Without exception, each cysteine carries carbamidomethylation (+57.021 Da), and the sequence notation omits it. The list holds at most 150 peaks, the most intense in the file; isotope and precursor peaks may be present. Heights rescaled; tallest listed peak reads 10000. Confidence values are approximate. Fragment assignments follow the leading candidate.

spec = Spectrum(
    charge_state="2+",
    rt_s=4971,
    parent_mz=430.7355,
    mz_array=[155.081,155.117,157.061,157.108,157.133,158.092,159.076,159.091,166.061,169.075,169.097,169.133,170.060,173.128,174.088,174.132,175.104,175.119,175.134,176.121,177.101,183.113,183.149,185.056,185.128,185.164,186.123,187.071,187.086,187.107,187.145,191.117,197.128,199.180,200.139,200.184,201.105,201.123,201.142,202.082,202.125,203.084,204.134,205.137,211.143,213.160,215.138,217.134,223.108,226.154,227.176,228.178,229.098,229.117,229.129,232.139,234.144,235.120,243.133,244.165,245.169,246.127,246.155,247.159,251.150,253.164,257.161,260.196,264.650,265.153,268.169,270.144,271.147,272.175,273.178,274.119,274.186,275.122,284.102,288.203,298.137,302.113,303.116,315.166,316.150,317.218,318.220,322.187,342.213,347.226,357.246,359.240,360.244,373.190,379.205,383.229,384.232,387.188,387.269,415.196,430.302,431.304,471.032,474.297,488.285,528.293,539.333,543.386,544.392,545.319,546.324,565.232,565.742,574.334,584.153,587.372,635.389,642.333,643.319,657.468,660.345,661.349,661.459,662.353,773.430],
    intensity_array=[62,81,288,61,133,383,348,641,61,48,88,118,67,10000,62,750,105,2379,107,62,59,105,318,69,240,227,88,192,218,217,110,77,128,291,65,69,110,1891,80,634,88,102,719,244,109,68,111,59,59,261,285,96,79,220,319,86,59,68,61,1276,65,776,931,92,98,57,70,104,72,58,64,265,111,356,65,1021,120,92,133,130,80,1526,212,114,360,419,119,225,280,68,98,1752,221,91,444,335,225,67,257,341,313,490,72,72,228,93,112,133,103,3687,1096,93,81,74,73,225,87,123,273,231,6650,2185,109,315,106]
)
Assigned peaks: 157.11 = y1-18, 157.13 = IA-28 internal, 158.09 = y1-17, 159.09 = Imm-W, 173.13 = a2, 174.13 = a2 isotope, 175.12 = y1, 175.13 = a2 2nd isotope, 176.12 = y1 isotope, 183.11 = b2-18, 185.13 = IA internal, 201.12 = b2, 202.13 = b2 isotope, 229.12 = LD internal, 229.13 = y2-17, 246.16 = y2, 247.16 = y2 isotope, 264.65 = y4-17^2+, 274.12 = DW-28 internal, 275.12 = DW-28 internal isotope, 298.14 = b3-18, 302.11 = DW internal, 303.12 = DW internal isotope, 316.15 = b3, 342.21 = y3-17, 359.24 = y3, 360.24 = y3 isotope, 415.20 = LDW internal, 528.29 = y4-17, 545.32 = y4, 546.32 = y4 isotope, 642.33 = y5-18, 643.32 = y5-17, 660.35 = y5, 661.35 = y5 isotope, 662.35 = y5 2nd isotope, 773.43 = y6
Best hit: SLDWIAR
ID confidence: confident, 99%
Runners-up: none
Modified residues: none
Mass error: +1.4 ppm
Matched intensity: 72%
Backbone bonds with an ion: 6 of 6
Likely co-fragmented peptide: SNLILLGK/2 at m/z 429.28, with 202.08 = b2, 204.13 = y2, 315.17 = b3, 317.22 = y3, 430.30 = y4, 543.39 = y5

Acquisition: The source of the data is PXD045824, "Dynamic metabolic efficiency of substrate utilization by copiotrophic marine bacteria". Organisms in this study: Alteromonas macleodii and Ruegeria pomeroyi DSS-3. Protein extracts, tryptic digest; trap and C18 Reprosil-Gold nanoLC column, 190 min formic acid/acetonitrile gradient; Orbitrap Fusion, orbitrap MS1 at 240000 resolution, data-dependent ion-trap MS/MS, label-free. Sample details: strain: DSS-3; material: cells; medium: acetate. Proteins were subjected to digestion with trypsin. MS used: Orbitrap Fusion.